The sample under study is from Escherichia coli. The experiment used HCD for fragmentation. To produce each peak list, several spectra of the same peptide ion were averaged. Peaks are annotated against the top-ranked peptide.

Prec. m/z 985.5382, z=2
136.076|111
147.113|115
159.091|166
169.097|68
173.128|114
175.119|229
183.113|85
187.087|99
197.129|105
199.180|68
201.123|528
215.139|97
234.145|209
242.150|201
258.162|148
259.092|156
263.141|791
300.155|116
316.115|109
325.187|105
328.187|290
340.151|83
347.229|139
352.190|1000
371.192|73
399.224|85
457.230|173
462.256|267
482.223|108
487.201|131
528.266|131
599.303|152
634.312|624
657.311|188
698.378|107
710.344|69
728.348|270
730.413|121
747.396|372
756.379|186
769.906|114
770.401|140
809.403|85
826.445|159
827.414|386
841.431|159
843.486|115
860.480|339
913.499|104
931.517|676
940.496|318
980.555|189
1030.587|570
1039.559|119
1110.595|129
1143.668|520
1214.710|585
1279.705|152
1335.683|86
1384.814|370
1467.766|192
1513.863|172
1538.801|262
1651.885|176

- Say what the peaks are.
  147.113 → y1
234.145 → y2
347.229 → y3
462.256 → y4
634.312 → y6
747.396 → y7
860.480 → y8
931.517 → y9
1030.587 → y10
1143.668 → y11
1214.710 → y12
1384.814 → y14
1513.863 → y15
328.187 → b3
457.230 → b4
756.379 → b7
827.414 → b8
940.496 → b9
1039.559 → b10
1110.595 → b11
913.499 → y9-18
809.403 → b8-18
201.123 → a2
242.150 → int GLA
259.092 → int EE
300.155 → int EGL
316.115 → int EEG
371.192 → int EGLA
399.224 → int LIGN[+0.9840]
487.201 → int EVEE

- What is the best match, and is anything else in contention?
  * VEVEEGLALVALIGN[+0.9840]DLSK, 0.99

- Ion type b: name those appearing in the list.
  b3, b4, b7, b8, b9, b10 and b11.

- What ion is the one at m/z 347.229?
  The identity of the m/z 347.229 peak is y3: the last 3 residues (LSK), charge 1+.